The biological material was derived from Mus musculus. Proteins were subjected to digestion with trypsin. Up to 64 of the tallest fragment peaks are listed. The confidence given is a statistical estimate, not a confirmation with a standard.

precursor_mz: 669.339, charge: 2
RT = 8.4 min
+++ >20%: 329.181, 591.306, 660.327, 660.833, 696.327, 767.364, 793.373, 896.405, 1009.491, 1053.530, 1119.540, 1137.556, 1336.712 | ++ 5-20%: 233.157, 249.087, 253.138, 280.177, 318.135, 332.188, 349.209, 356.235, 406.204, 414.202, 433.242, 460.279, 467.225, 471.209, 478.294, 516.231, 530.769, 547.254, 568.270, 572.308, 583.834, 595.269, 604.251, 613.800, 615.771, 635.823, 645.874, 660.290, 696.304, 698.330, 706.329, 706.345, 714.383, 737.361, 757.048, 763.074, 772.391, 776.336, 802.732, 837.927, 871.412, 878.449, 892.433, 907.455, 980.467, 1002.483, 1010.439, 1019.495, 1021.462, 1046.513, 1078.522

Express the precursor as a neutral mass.
It comes to 1336.663 Da, via (m/z − 1.00728) × 2.

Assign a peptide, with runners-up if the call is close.
SLQLEAQTYER (0.99)

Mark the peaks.
b3 at 329.181; y3 at 467.225; y4 at 568.270; p-H2O²⁺ at 660.327; y5 at 696.327; y6 at 767.364; y7 at 896.405; y8 at 1009.491; y9-H2O at 1119.540; y9 at 1137.556

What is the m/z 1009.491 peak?
m/z 1009.491: y8, the last 8 residues (LEAQTYER), charge 1+.

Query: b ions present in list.
b3.

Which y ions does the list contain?
y3, y4, y5, y6, y7, y8 and y9.